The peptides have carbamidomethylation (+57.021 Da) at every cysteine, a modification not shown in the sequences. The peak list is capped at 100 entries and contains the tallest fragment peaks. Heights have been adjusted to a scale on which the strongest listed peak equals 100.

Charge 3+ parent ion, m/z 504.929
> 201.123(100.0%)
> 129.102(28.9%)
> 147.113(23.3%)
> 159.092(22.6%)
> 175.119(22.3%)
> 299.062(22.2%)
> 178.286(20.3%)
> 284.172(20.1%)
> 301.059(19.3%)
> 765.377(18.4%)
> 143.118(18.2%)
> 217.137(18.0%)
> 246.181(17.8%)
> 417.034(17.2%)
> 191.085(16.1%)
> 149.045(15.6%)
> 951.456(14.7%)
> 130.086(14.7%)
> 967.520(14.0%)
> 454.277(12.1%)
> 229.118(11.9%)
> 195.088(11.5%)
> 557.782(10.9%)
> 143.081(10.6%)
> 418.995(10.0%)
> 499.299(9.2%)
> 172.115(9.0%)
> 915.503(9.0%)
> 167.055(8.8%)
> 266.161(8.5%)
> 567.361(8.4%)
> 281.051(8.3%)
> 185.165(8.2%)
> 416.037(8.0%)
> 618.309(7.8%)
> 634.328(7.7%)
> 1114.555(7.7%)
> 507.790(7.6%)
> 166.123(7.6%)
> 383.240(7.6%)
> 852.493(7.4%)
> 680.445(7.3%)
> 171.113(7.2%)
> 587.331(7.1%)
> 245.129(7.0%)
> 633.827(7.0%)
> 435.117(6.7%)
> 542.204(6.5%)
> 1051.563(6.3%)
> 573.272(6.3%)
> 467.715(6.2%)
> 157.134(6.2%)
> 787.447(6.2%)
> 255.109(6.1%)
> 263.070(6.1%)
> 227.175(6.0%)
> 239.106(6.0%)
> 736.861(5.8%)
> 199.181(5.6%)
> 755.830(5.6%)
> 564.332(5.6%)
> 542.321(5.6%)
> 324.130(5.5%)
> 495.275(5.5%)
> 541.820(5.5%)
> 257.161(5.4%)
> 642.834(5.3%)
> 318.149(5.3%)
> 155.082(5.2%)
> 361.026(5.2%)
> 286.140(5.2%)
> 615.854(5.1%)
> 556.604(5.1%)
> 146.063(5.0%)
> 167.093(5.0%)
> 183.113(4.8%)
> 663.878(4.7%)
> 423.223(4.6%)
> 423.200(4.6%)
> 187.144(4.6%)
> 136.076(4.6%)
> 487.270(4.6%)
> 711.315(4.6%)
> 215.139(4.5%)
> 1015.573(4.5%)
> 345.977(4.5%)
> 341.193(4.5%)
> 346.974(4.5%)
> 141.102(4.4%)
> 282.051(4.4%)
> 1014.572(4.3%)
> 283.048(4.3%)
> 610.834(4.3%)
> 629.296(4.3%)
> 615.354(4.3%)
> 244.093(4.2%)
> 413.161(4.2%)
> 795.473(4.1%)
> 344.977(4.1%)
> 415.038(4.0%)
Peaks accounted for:
y1-18: 129.10
y1-17: 130.09
y1: 147.11
a2: 201.12
b2: 229.12
y2-18: 266.16
y2: 284.17
b3: 286.14
int GIM[+15.9949]: 318.15
y3: 383.24
int M[+15.9949]DGD: 435.12
y4: 454.28
y10^2: 557.78
y5: 567.36
y12-64^2: 610.83
y12-18^2: 633.83
y12-18^2 13C: 634.33
y12^2: 642.83
y6: 680.45
y7: 795.47
y8: 852.49
y9: 967.52
y10: 1114.56
Best candidate: DIGIM[+15.9949]DGDLLAVHK
Conf.: confident, 99%
Calculated monoisotopic mass: 1511.7654 Da
Intensity explained: 34%
Backbone bonds with an ion: 12 of 13
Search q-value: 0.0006
Observed mass: 1511.765 Da
Stretches of unproven order: D1-I2

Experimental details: The sample is from Escherichia coli. The study develops and validates false-discovery-rate estimation for protein-protein interactions identified by crosslinking mass spectrometry in E. coli. In this dataset, complexes affinity-purified from E. coli K12 strains with endogenously SPA-tagged RpoB, NusG or YacL were crosslinked with the photoactivatable crosslinker sulfo-SDA. Crosslinked peptides were separated by size exclusion and acquired per fraction in duplicate injections to map the binding site of YacL on RNA polymerase. The sample: run type: fraction series; strain: K12; material: affinity pull-down eluate from cell lysate; genotype: SPA-tagged yacL; treatment: anti-FLAG pull-down, bait YacL; extract: sulfo-SDA crosslinked tryptic peptides, peptide size exclusion fraction; fraction: SEC fraction 09. Protein digestion was performed with trypsin. Analysis was carried out on Orbitrap Fusion Lumos.